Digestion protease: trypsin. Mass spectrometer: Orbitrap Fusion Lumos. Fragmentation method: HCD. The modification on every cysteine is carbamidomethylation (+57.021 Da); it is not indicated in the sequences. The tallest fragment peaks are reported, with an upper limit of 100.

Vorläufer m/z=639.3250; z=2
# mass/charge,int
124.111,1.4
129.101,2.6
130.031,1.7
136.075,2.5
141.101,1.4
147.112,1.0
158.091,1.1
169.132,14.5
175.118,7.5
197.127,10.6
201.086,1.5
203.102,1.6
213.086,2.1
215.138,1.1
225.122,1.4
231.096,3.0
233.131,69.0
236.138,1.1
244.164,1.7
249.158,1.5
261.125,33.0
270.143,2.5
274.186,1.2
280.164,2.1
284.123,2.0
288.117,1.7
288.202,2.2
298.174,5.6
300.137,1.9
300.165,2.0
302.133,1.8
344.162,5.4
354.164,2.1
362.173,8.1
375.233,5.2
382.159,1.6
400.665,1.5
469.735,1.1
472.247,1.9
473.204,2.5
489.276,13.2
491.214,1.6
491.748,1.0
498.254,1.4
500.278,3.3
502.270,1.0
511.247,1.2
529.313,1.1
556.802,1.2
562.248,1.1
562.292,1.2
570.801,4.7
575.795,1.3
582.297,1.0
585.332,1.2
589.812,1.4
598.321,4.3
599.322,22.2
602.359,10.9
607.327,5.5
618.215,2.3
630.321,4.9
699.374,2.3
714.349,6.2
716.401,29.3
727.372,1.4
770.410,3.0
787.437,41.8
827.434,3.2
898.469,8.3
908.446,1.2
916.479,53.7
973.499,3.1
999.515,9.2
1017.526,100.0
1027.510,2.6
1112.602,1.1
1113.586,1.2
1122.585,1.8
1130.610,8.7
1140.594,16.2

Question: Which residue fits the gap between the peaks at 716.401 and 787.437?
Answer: The gap equals 71.036 and corresponds to alanine (A), which has a residue mass of 71.037.

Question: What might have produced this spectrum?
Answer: M(+15.99)LTEANLNSLR
Posterior probability: 99%
Close rivals: nothing close

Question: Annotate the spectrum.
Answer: 1017.526 -> y9, 233.131 -> a2, 916.479 -> y8, 787.437 -> y7, 261.125 -> b2, 716.401 -> y6, 489.276 -> y4, 602.359 -> y5, 197.127 -> b2-64, 999.515 -> y9-18, 1130.610 -> y10, 898.469 -> y8-18, 362.173 -> b3, 175.118 -> y1, 298.174 -> b3-64, 607.327 -> prec-64^2, 344.162 -> b3-18, 375.233 -> y3, 630.321 -> prec-18^2, 231.096 -> int. TE, 770.410 -> y7-17, 473.204 -> b4-18, 699.374 -> y6-17, 288.202 -> y2, 213.086 -> int. TE-18, 284.123 -> int. TEA-18, 472.247 -> y4-17, 302.133 -> int. TEA, 491.214 -> b4, 203.102 -> int. TE-28, 201.086 -> int. EA, 498.254 -> b5-64, 1113.586 -> y10-17, 585.332 -> y5-17, 556.802 -> y10-18^2, 562.248 -> b5, 1112.602 -> y10-18, 215.138 -> int. LT, 158.091 -> y1-17

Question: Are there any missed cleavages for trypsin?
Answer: The peptide contains none.

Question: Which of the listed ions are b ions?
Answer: b2, b3, b4 and b5.